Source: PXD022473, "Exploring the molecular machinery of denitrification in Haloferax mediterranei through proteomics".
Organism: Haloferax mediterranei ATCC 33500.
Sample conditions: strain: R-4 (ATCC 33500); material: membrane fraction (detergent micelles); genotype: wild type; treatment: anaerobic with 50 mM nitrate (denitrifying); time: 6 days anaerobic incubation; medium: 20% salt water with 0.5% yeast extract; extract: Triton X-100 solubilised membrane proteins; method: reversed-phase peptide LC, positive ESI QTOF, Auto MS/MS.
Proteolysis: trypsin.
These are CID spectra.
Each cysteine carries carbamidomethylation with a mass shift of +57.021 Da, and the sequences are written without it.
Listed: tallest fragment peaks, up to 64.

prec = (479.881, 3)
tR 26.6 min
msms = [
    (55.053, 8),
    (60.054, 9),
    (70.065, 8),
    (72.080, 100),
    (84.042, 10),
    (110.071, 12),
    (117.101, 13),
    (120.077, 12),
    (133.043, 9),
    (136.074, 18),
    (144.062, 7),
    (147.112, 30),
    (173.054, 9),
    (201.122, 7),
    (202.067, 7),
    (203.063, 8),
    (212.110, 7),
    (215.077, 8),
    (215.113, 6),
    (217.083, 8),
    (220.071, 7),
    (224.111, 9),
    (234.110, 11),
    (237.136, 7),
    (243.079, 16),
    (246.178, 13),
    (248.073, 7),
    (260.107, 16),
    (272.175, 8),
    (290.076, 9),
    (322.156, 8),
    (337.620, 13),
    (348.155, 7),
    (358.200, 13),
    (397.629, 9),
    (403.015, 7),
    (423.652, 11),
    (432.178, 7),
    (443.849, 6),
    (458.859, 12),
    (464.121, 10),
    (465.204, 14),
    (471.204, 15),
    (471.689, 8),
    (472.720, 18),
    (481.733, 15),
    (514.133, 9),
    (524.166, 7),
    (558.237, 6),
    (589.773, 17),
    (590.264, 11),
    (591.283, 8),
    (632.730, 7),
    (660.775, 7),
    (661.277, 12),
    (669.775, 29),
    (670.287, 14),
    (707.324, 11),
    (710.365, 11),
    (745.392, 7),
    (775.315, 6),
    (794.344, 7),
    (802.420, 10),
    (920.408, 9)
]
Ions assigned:
mz,ion
147.112,y1
246.178,y2
745.392,y6
802.420,y7
481.733,y8^2+
589.773,y10^2+
669.775,y11^2+
260.107,b2
472.720,y8-H2O^2+
660.775,y11-H2O^2+
661.277,y11-NH3^2+
72.080,immonium V
110.071,immonium H
133.043,immonium C(cam)
Putative peptide: VCSECGTNFHVK
Chance of being right: 99%
Mods: only the fixed ones
Matched intensity: 39%
Cleavages seen: 7 of 11
Source protein: Adenylate kinase (adk, M0ISQ8)
Location: 126-137
Order not fixed by the main ion series: S3-E4, T7-H10